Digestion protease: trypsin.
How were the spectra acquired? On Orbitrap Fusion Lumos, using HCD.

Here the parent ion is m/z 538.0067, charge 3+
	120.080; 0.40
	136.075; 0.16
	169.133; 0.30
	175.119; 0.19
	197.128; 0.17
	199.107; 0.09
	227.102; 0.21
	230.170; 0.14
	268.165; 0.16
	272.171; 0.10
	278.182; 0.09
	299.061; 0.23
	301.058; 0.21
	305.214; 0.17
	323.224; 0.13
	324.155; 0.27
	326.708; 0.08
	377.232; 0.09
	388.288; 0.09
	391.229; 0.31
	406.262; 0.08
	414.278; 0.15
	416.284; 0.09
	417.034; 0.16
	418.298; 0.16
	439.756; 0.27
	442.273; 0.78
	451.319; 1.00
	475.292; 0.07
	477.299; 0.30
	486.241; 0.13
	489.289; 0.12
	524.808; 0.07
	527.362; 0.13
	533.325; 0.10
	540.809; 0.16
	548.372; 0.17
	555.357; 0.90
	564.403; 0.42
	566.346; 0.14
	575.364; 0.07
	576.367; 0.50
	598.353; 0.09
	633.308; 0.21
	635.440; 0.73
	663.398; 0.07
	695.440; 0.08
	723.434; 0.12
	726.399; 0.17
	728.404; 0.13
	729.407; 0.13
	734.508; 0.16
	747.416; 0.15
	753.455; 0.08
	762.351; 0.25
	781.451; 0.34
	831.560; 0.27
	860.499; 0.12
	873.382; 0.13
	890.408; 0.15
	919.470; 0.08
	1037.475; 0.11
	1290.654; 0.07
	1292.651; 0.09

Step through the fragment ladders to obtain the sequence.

Precursor m/z = 538.0067, charge = 3+, neutral mass = 1610.998 Da.

y series, C-terminal end first, starting from the mass of water plus a proton (19.018):
y1 451.319: +432.301 = K(+304.21)
y2 564.403: +113.084 = L/I
y3 635.440: +71.037 = A
y4 734.508: +99.068 = V
y5 831.560: +97.052 = P
What is left from the last y ion to MH+: 780.45 = a gap that this step does not resolve

The b ions, taken from the N-terminus, build up from a proton (1.007):
b1 442.273: +441.266 = H with the terminal +304.21
b2 555.357: +113.084 = L/I
b4 781.451: +226.094 = a mass that would fit E + P

Reading, N- to C-terminus: [TMTpro]-HL<gap 226.094>PVALK[TMTpro] (unresolved stretches are given as masses). Each L may be isoleucine.

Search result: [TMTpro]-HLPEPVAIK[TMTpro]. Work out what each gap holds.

226.094 Da is PE, whose residues add up to 226.095.
Peptide mass: 1611.001 Da (calculated).

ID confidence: 0.99
Interpreted peaks:
451.319	y1
555.357	b2
442.273	b1
635.440	y3
564.403	y2
781.451	b4
391.229	b4 2+
169.133	internal PV-CO
439.756	b5 2+
324.155	internal PEP
831.560	y5
227.102	internal PE
305.214	cleaved tag
197.128	internal PV
734.508	y4
268.165	internal PVA
414.278	a1
527.362	a2
860.499	b5-H2O
489.289	b6 2+
199.107	internal PE-CO
416.284	y5 2+
278.182	b2 2+
753.455	a4
326.708	b3 2+
524.808	b7 2+